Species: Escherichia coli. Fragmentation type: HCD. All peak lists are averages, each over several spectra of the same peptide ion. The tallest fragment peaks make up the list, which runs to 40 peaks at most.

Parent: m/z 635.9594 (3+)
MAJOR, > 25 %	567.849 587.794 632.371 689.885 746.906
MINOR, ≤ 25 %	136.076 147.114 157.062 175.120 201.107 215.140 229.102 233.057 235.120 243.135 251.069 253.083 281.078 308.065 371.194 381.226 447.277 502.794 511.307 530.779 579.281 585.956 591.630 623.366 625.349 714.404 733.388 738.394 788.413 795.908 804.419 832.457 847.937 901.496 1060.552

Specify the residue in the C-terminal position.
It is arginine (R).

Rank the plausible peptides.
MS[Phospho]DNDELQQIAHLRR (99%)

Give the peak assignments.
y1: 175.120
internal ELQ: 371.194
y7++: 447.277
y8-NH3++: 502.794
y8++: 511.307
y9++: 567.849
y10-H2O++: 623.366
y10++: 632.371
y11++: 689.885
y12-NH3++: 738.394
y12++: 746.906
y13-NH3++: 795.908
y13++: 804.419

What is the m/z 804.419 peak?
m/z 804.419: y13++, the last 13 residues (DNDELQQIAHLRR), charge 2+.